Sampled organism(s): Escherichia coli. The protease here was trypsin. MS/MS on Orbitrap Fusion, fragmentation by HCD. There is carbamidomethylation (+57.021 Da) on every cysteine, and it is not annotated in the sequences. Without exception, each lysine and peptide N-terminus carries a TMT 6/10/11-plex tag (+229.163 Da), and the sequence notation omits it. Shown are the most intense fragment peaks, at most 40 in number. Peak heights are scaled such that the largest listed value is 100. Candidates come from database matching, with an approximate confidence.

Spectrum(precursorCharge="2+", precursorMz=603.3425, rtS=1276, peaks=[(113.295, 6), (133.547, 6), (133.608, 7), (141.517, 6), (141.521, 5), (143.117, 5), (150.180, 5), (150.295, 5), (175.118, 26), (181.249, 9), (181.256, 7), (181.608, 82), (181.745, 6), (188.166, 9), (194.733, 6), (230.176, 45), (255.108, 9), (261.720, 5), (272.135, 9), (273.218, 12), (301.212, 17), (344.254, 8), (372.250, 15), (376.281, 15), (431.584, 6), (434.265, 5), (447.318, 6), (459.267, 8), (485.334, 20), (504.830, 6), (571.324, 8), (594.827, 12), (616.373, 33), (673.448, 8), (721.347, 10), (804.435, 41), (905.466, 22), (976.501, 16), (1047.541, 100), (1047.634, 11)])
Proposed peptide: AALMMGINR
Match confidence: 99%
Modified residues: only the fixed ones
Elemental formula: C48[13C]4H93N14[15N]O13S2
Backbone bonds with an ion: 7 of 8
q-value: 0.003
Protein: DNA-binding protein Fis (fis, P0A6R5)
Neutral mass: 1204.670 Da
Order taken from the database: I7-N8
Assigned peaks: b6 804.44, b4 616.37, y1 175.12, y8 905.47, b3 485.33, b1 301.21, b2 372.25, p-NH3 2+ 594.83, a1 273.22, y6 721.35, y2-NH3 272.14, y4 459.27, a2 344.25